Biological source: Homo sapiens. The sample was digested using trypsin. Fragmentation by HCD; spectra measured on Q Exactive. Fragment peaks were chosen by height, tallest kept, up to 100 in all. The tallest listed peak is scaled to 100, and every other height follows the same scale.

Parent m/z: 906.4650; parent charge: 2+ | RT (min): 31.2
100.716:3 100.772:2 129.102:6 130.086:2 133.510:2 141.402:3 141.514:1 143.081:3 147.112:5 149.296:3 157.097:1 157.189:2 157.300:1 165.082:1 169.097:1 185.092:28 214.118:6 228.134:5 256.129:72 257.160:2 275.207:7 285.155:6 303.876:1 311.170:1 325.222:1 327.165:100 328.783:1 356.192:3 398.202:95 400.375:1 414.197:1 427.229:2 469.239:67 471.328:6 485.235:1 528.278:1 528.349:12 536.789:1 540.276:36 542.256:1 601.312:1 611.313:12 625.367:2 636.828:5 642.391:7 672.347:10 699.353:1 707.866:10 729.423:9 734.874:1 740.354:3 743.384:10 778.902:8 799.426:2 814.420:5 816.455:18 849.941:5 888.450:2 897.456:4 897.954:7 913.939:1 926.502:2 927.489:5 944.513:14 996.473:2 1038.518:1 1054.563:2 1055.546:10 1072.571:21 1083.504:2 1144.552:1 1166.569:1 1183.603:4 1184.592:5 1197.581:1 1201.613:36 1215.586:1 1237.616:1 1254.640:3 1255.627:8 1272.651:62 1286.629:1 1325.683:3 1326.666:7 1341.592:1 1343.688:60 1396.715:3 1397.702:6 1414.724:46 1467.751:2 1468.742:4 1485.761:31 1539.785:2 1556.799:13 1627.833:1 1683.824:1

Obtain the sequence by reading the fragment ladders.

Neutral mass 1810.915 Da (precursor m/z 906.4650, 2+).

y ladder from the C-terminus, baseline water + proton = 19.018:
y1 147.112: +128.094 = K
y2 275.207: +128.095 = K
y4 471.328: +196.121 = a gap that fits P + V (order open)
y5 528.349: +57.021 = G
y6 642.391: +114.042 = N
y7 729.423: +87.032 = S
y8 816.455: +87.032 = S
y9 944.513: +128.058 = Q
y10 1072.571: +128.058 = Q
y11 1201.613: +129.042 = E
y12 1272.651: +71.038 = A
y13 1343.688: +71.037 = A
y14 1414.724: +71.036 = A
y15 1485.761: +71.037 = A
y16 1556.799: +71.038 = A
y17 1627.833: +71.034 = A
MH+ exceeds the last y ion by 184.09, corresponding to a gap that fits P + S (order open)

The b ladder begins at 1.007 (a proton) and is read from the N-terminus:
b2 185.092: +184.085 = a gap that fits P + S (order open)
b3 256.129: +71.037 = A
b4 327.165: +71.036 = A
b5 398.202: +71.037 = A
b6 469.239: +71.037 = A
b7 540.276: +71.037 = A
b8 611.313: +71.037 = A
b9 740.354: +129.041 = E
b11 996.473: +256.119 = perhaps Q + Q
b12 1083.504: +87.031 = S
b? 1341.592: +258.088 = perhaps E + E

That gives [184.085 Da]AAAAAAEQQSSNG[196.121 Da]KK; these steps do not settle the rest.

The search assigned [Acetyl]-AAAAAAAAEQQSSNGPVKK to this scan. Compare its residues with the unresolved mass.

- [Acetyl]-AA: calculated 184.085, observed 184.085
- PV: calculated 196.121, observed 196.121
The whole peptide comes to 1810.917 Da, against 1810.915 measured.

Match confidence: secure
Peak identities: 327.165 b(4) | 398.202 b(5) | 256.129 b(3) | 469.239 b(6) | 1272.651 y(12) | 1343.688 y(13) | 1414.724 y(14) | 1201.613 y(11) | 540.276 b(7) | 1485.761 y(15) | 185.092 b(2) | 1072.571 y(10) | 816.455 y(8) | 944.513 y(9) | 1556.799 y(16) | 611.313 b(8) | 528.349 y(5) | 707.866 y(14)++ | 672.347 y(13)++ | 1055.546 y(10)-NH3 | 743.384 y(15)++ | 729.423 y(7) | 778.902 y(16)++ | 1255.627 y(12)-NH3 | 275.207 y(2) | 1326.666 y(13)-NH3 | 897.954 p-NH3++ | 642.391 y(6) | 214.118 int. AAA | 471.328 y(4) | 1397.702 y(14)-NH3 | 285.155 int. AAAA | 129.102 y(1)-H2O | 228.134 a(3) | 814.420 y(17)++ | 849.941 y(18)++ | 927.489 y(9)-NH3 | 147.112 y(1) | 636.828 y(12)++ | 1184.592 y(11)-NH3 | 1468.742 y(15)-NH3 | 1183.603 y(11)-H2O | 897.456 p-H2O++ | 740.354 b(9) | 1254.640 y(12)-H2O | 143.081 int. AA | 1325.683 y(13)-H2O | 1396.715 y(14)-H2O | 130.086 y(1)-NH3 | 1054.563 y(10)-H2O | 996.473 b(11) | 625.367 y(6)-NH3 | 799.426 y(8)-NH3 | 926.502 y(9)-H2O | 1467.751 y(15)-H2O | 1539.785 y(16)-NH3 | 1083.504 b(12) | 1341.592 b(15) | 1627.833 y(17) | 734.874 y(15)-NH3++ | 157.097 a(2) | 528.278 y(10)-NH3++ | 325.222 int. PVK | 601.312 y(11)++ | 699.353 y(14)-NH3++ | 536.789 y(10)++